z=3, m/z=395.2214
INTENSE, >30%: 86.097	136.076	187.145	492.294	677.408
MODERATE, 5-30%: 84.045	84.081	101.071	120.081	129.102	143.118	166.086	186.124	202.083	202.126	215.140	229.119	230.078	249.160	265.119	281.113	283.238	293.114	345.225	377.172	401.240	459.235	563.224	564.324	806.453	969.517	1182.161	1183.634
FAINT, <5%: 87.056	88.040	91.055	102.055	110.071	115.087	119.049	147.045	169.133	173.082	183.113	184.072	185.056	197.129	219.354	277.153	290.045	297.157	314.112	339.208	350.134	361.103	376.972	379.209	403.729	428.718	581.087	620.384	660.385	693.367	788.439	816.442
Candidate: TIYEGKFGRL (secure, 99%)
Elemental formula: C55H86N14O15 | Precursor error: +2.2 ppm | Matched intensity: 68% | Protein match: Cytoplasmic dynein 1 heavy chain 1 (DYNC1H1, Q14204) | Organism: Homo sapiens
Marked peaks:
84.05: imm E-H2O
84.08: imm K-NH3
86.10: imm L/I
102.06: imm E
120.08: imm F
136.08: imm Y
186.12: int. GK
187.15: a2
197.13: b2-H2O
215.14: b2
249.16: int. IY-CO
265.12: int. YE-CO
277.15: int. IY
293.11: int. YE
339.21: y6^2
345.23: y3
350.13: int. YEG
403.73: y7^2
492.29: y4
620.38: y5
660.39: y6-NH3
677.41: y6
788.44: y7-H2O
806.45: y7
969.52: y8

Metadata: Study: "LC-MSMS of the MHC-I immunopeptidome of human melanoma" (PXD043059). The sample was prepared from Homo sapiens. Recorded for this sample: extract: MHC class I immunoprecipitated peptides. Digestion protocol: none (no protease). Tandem mass spectra were obtained on orbitrap.